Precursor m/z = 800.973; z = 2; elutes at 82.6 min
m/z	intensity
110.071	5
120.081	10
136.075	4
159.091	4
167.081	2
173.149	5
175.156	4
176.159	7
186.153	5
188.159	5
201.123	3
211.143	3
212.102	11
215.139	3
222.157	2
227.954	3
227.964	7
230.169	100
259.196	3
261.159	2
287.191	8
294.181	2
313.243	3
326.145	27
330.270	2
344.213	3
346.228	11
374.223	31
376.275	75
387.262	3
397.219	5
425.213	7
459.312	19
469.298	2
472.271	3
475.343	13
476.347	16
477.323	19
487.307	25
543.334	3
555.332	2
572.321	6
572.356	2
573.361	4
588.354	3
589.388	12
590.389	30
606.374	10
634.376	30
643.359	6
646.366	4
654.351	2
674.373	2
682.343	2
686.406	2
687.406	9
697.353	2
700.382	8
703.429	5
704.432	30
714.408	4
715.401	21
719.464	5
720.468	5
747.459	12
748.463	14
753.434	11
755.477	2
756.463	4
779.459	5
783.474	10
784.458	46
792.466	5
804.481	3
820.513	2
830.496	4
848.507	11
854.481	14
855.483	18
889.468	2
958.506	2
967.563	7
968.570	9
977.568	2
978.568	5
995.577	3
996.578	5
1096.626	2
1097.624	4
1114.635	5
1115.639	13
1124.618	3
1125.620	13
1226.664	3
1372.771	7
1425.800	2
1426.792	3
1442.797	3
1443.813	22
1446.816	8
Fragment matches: 376.275: y1, 477.323: y2, 753.434: y4, 854.481: y5, 967.563: y6, 1114.635: y7, 287.191: b1, 374.223: b2, 487.307: b3, 634.376: b4, 747.459: b5, 848.507: b6, 995.577: b7, 1124.618: b8, 588.354: y3-H2O, 1096.626: y7-H2O, 469.298: b3-H2O, 830.496: b6-H2O, 977.568: b7-H2O, 259.196: a1, 346.228: a2, 459.312: a3, 719.464: a5, 820.513: a6, 120.081: imm. F, 230.169: tag ion
Matches: {"(+229.16)-GSIFLTFETK(+229.16)": "99%"}
Modified residues: a TMT 6/10/11-plex tag on the N-terminus and a TMT 6/10/11-plex tag on K10
Elemental formula: C70[13C]8H123N13[15N]2O20
Calculated mass: 1599.9278 Da
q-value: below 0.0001
Protein: La protein homolog (La, P40796)
Location: 195-204
Organism: Drosophila melanogaster
Neutral mass: 1599.931 Da

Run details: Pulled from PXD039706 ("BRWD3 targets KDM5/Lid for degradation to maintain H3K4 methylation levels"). Sample source (organism): Drosophila melanogaster. Recorded for this sample: material: embryos; time: 18-24 h after egg laying; extract: anti-HA immunoprecipitation; mixed conditions: BRWD3-HA IP and Oregon-R control IP, 3 replicates each. Peptides were produced with trypsin as the protease. Recorded with HCD fragmentation (instrument: Orbitrap Fusion).